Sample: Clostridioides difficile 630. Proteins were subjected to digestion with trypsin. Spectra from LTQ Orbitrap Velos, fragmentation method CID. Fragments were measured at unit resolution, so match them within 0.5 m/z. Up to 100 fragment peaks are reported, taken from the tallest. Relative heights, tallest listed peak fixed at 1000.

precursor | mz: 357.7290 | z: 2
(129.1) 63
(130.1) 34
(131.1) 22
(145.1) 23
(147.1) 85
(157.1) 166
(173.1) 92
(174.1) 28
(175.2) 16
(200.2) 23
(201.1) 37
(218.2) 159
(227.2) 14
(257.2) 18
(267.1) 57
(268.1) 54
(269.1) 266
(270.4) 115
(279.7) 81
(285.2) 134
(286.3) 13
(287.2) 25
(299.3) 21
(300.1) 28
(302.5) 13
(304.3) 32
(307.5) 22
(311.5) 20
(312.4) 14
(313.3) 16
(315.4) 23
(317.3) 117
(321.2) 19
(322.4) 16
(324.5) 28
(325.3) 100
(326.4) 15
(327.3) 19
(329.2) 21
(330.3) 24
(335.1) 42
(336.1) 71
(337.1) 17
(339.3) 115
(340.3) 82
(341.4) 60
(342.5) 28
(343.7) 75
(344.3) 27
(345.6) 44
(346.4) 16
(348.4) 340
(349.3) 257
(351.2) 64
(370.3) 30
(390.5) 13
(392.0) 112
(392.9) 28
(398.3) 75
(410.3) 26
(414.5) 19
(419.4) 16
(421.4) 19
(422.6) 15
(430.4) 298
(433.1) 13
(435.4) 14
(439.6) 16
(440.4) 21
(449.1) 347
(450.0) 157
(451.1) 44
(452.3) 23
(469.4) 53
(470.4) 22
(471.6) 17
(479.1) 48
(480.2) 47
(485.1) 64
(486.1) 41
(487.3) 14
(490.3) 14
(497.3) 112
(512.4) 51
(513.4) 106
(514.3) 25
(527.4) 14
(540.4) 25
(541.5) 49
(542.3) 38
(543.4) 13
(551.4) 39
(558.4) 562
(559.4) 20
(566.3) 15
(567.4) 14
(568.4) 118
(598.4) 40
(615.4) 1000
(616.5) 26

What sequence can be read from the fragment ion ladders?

Given a precursor m/z of 357.7290 and a charge of 2+, the neutral mass equals 713.443 Da.

y series, C-terminal end first, starting from the mass of water plus a proton (19.018):
y1 147.1: +128.1 = K/Q
y2 218.2: +71.1 = A
y3 317.3: +99.1 = V
y4 430.4: +113.1 = L/I
y5 558.4: +128.0 = K/Q
y6 615.4: +57.0 = G
From the last y ion up to MH+: 99.1 = V

The b series is read from the N-terminus and starts from a proton (1.007):
b? 157.1: +156.1 = a mass that would fit R, or G + V
b? 285.2: +128.1 = K/Q
b? 398.3: +113.1 = L/I
b? 497.3: +99.0 = V
b? 568.4: +71.1 = A
Interval from the last b ion to the full peptide (MH+ less H2O): 128.0 = K/Q

The sequence assigned to this spectrum is VGQLVAK, and its computed mass is 713.444 Da. The ladders do not distinguish L from I or K from Q.

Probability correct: 0.99
Assigned peaks: y1 = 147.1 | b2 = 157.1 | y2-H2O = 200.2 | y2 = 218.2 | y5 2+ = 279.7 | b3 = 285.2 | y3-H2O = 299.3 | y3 = 317.3 | precursor-H2O 2+ = 348.4 | b4 = 398.3 | y4 = 430.4 | b5 = 497.3 | b6-NH3 = 551.4 | y5 = 558.4 | y5 isotope = 559.4 | b6 = 568.4 | y6-NH3 = 598.4 | y6 = 615.4 | y6 isotope = 616.5